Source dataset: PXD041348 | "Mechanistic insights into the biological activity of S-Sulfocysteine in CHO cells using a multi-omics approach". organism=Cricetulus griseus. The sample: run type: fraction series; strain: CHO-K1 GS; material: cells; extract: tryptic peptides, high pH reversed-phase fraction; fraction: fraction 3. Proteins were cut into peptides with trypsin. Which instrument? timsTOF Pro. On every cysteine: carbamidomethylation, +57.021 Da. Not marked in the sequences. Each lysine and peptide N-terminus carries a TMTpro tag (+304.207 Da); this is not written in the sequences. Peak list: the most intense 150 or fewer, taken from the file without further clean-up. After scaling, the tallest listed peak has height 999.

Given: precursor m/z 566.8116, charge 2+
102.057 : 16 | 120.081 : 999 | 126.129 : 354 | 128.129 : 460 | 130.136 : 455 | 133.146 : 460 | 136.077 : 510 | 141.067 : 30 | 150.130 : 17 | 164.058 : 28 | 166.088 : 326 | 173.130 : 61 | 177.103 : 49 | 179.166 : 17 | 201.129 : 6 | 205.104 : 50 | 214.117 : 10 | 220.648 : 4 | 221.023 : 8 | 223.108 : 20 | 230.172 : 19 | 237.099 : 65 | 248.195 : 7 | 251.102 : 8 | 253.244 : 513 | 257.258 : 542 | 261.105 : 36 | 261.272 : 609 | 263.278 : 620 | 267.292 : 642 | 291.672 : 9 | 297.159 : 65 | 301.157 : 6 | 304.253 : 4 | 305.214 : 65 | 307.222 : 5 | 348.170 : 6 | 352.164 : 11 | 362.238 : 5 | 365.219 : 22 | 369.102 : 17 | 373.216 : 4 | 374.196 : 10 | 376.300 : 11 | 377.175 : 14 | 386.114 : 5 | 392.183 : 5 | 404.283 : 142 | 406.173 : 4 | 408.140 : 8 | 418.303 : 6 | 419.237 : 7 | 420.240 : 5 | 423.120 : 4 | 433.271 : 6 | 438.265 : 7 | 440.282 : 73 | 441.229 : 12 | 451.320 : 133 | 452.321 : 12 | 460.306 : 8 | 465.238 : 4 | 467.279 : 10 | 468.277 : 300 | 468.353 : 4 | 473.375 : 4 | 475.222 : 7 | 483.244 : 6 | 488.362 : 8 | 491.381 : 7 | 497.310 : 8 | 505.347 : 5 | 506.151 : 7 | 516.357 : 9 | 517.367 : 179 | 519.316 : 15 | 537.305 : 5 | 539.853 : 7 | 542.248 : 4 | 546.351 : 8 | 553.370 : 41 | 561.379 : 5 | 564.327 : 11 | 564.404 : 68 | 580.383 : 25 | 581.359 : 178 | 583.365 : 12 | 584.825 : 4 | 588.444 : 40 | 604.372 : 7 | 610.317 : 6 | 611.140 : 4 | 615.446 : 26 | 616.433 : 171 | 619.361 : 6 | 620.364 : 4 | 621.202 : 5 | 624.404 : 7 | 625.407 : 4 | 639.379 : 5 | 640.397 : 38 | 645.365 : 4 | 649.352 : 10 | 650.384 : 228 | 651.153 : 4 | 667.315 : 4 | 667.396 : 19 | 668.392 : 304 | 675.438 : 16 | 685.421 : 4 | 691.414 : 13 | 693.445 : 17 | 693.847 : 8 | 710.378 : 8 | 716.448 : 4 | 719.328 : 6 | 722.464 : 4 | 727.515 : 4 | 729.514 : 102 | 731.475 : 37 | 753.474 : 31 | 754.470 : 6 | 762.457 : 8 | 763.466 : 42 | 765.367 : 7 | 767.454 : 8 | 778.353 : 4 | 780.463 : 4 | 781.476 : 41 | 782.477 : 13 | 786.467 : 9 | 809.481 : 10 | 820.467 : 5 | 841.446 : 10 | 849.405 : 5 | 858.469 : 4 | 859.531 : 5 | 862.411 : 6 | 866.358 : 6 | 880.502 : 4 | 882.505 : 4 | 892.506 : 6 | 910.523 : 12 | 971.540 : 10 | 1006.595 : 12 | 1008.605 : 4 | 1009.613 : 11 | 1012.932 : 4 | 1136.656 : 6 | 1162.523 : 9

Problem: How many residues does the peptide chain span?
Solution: 7 residues in total.

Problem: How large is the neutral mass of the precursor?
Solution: Using (m/z − 1.00728) × 2, the mass is 1131.609 Da.

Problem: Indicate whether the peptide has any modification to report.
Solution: Negative.

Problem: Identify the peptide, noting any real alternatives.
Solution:
#1 YISLEGF (0.98)

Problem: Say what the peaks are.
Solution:
y1: 166.088
y2: 223.108
y4: 465.238
b1: 468.277
b2: 581.359
b3: 668.392
b4: 781.476
b5: 910.523
b3-H2O: 650.384
b4-H2O: 763.466
b5-H2O: 892.506
a1: 440.282
a2: 553.370
a3: 640.397
imm F: 120.081
imm Y: 136.077
intact tag: 305.214
reporter: 126.129
reporter: 128.129
reporter: 130.136
reporter: 133.146
b4 13C: 782.477

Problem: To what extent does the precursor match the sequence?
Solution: Theoretical m/z 566.8141; mass error -4.4 ppm.

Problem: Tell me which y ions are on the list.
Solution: y1, y2 and y4.